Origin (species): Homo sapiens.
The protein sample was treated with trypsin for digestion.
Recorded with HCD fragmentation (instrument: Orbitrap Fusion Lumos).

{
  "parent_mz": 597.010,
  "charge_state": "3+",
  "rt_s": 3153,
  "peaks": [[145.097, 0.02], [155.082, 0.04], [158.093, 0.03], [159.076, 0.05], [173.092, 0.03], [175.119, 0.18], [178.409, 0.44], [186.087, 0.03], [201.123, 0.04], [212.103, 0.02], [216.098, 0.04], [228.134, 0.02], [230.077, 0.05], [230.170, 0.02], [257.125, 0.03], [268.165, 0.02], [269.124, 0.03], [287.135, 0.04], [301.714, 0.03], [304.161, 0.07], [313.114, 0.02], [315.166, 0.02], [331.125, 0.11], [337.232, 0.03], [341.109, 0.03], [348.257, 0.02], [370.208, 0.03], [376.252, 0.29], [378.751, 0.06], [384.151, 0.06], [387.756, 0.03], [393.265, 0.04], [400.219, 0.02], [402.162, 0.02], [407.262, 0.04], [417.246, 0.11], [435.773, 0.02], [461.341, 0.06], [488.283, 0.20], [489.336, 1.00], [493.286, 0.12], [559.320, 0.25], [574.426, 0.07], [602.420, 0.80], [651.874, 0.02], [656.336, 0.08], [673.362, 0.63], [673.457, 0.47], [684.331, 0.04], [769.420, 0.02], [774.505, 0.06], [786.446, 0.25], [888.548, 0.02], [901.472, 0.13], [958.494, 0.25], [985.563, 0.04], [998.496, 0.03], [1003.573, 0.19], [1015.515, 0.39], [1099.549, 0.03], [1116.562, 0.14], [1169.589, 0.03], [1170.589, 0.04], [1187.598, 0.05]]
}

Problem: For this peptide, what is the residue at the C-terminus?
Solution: R (arginine).

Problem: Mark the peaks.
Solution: y_1 +R 175.12; y_2 +E 304.16; y_3 +I 417.25; y_4 +A 488.28; y_5 +A 559.32; y_6 +N 673.36; y_7 +I 786.45; y_8 +D 901.47; y_9 +G 958.49; y_10 +G 1015.52; y_11 +T 1116.56; y_12 +A 1187.60; b_1 +(tmtpro)-A 376.25; b_2 +L 489.34; b_3 +I 602.42; b_4 +A 673.46; b_5 +T 774.51; b_7 +GG 888.55; b_8 +D 1003.57; y_1-NH3 158.09; y_2-NH3 287.14; y_3-NH3 400.22; y_6-NH3 656.34; y_7-NH3 769.42; y_10-NH3 998.50; y_12-H2O 1169.59; b_8-H2O 985.56; a_1 348.26; a_2 461.34; a_3 574.43; internal-AT-CO 145.10; internal-AT-H2O 155.08; internal-TG 159.08; internal-AT 173.09; internal-NA 186.09; internal-TGG 216.10; internal-IN 228.13; internal-GGD 230.08; internal-NAA 257.13; internal-TGGD 331.13; internal-INAA 370.21; y_12-H2O M+1 1170.59

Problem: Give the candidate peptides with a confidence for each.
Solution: (tmtpro)-ALIATGGDINAAIER
How sure: very high, 99%

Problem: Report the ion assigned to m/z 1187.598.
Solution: m/z 1187.598 is y_12: the last 12 residues (ATGGDINAAIER), charge 1+.